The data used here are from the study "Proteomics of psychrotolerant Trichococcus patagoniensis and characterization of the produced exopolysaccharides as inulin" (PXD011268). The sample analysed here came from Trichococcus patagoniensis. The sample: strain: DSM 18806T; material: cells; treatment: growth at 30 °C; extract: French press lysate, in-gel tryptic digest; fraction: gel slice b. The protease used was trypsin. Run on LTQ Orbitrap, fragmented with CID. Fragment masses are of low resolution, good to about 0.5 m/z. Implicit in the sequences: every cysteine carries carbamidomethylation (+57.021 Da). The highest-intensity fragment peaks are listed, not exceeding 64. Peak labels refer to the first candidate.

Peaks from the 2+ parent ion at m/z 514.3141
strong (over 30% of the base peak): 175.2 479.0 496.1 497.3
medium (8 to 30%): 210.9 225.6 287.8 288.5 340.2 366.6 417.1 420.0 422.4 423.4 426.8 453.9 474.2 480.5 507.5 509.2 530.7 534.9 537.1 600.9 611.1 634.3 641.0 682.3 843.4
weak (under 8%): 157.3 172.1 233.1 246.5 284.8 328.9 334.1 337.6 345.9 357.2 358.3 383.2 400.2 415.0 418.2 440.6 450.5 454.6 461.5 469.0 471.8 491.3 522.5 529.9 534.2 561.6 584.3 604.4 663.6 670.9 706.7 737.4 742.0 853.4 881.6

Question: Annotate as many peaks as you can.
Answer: y(3) = 345.9, y(4)-NH3 = 400.2, y(4) = 417.1, y(4) 13C = 418.2, y(8)++ = 422.4, y(9)++ = 479.0, y(6)-NH3 = 584.3, b(6) = 611.1, b(7) = 682.3, y(8) = 843.4, a(9) = 853.4, b(9) = 881.6

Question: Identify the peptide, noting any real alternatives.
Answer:
1. ALELAIAQAK (prob. 98%)

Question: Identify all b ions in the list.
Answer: b6, b7 and b9.